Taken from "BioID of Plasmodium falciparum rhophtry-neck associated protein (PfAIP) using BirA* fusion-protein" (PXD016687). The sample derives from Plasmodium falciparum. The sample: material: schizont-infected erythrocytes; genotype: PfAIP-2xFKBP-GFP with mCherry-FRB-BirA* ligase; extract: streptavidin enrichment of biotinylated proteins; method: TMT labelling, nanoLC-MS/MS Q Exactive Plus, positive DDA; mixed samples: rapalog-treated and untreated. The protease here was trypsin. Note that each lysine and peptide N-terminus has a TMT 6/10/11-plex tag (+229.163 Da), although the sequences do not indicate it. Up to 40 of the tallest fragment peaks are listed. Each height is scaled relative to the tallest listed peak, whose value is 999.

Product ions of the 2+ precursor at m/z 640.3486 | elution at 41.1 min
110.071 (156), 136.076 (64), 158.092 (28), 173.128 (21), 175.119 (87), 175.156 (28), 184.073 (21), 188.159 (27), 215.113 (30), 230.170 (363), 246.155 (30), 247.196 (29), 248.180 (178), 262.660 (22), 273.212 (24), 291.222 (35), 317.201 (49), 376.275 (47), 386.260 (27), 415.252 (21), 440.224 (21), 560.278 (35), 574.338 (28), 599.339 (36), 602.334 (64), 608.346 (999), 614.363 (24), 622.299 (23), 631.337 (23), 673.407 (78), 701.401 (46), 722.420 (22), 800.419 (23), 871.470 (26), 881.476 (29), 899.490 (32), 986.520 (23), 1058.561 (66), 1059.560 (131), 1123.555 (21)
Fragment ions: y1 175.12, b1 317.20, b4 602.33, b5 701.40, y1-NH3 158.09, y2-NH3 215.11, y6-CH4SO 614.36, y9-CH4SO 899.49, b7-CH4SO 871.47, a4 574.34, a5 673.41, precursor-CH4SO^2 608.35, precursor-H2O^2 631.34, whole tag 230.17
Candidates, best first: {"SVGEVM(ox)SIGR": "90%"}
Chemical formula: C50[13C]4H95N14[15N]O18S
Precursor mass error: +1.7 ppm
Bonds covered: 4 of 9
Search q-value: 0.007
Protein match: carbamoyl-phosphate synthase (ammonia) (Q27732)
Protein positions: 1060-1069
Species: Plasmodium falciparum
Precursor neutral mass: 1278.683 Da
Order not fixed by the main ion series: V2-E4, M6-G9